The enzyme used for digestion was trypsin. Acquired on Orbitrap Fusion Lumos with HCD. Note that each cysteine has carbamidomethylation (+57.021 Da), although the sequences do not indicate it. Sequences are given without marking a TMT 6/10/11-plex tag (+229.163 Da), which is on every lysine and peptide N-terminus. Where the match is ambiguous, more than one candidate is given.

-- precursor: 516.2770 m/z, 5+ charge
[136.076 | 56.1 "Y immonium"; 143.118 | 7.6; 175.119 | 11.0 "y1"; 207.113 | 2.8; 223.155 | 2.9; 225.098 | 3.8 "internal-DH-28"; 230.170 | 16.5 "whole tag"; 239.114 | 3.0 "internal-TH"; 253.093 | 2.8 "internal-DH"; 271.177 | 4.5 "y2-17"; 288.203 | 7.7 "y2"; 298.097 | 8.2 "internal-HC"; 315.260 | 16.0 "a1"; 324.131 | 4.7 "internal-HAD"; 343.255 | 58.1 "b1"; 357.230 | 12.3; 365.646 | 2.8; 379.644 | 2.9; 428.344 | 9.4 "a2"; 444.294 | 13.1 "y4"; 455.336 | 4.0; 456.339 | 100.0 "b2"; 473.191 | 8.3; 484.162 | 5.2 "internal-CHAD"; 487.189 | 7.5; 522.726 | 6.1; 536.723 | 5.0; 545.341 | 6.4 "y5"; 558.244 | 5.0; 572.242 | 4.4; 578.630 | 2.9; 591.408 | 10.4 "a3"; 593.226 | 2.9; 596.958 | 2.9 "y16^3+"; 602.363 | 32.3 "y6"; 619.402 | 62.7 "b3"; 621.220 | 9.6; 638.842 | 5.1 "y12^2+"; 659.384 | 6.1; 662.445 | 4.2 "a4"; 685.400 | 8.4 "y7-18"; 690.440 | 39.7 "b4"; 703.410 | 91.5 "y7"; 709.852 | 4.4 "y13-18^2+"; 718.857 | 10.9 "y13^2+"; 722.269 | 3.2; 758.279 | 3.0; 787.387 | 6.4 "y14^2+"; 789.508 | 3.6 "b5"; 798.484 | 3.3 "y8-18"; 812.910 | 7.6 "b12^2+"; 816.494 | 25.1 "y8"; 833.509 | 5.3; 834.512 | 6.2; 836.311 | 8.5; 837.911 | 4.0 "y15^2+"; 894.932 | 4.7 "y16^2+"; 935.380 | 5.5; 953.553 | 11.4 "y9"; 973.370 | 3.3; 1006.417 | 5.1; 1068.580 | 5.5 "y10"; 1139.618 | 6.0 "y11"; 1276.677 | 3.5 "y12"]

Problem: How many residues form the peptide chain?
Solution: Its length is 21 residues.

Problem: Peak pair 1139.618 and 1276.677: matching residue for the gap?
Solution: The residue matching the gap of 137.059 is histidine (H), residue mass 137.059.

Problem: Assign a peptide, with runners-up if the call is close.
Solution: LLYAVNTHCHADHITGTGVLR
Chance of being right: 0.99

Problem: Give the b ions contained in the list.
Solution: b1, b2, b3, b4, b5 and b12.

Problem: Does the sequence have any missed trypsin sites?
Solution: No missed cleavages.

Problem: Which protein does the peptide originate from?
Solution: Persulfide dioxygenase ETHE1, mitochondrial (Ethe1, Q9DCM0), residues 72 to 92.